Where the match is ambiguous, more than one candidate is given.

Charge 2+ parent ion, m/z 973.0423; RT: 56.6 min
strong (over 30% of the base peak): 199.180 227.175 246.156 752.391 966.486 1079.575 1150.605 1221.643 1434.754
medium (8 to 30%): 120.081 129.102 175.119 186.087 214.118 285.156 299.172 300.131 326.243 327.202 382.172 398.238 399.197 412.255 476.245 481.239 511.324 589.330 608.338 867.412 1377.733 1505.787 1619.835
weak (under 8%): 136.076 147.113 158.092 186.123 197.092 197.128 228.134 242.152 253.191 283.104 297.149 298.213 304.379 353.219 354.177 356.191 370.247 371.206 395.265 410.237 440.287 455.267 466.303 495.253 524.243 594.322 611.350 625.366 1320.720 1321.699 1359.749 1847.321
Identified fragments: 136.076 = imm(Y); 158.092 = y1-NH3; 175.119 = y1; 186.087 = int NA; 186.123 = int VN-CO; 199.180 = a2; 214.118 = int VN; 227.175 = b2; 228.134 = int GVA; 242.152 = int VAA; 246.156 = y2; 285.156 = int VNA; 299.172 = int GVAA; 300.131 = int NAGG; 326.243 = b3; 327.202 = int IVN; 398.238 = int IVNA; 440.287 = b4; 476.245 = y4; 511.324 = b5; 589.330 = y5; 608.338 = b7-NH3; 625.366 = b7; 752.391 = y6; 867.412 = y7; 966.486 = y8; 1079.575 = y9; 1150.605 = y10; 1221.643 = y11; 1320.720 = y12; 1377.733 = y13; 1434.754 = y14; 1505.787 = y15; 1619.835 = y16
Potential peptides: {"LIVNAGGVAAIVDYITEAR": "confident, 99%"}
Mods: none; Elemental formula: C87H145N23O27; Precursor error: +1.0 ppm; Explained intensity: 83%; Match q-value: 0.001

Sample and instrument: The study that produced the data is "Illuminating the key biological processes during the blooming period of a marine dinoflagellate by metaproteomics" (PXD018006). The biological source of the sample is Prorocentrum donghaiense. The sample: material: cells (field phytoplankton); setting: coastal sea, dinoflagellate bloom area; extract: tryptic peptides, high-pH reversed-phase fraction. Protein cleavage by trypsin. The fragmentation method was HCD, and the measurements were made on Q Exactive HF.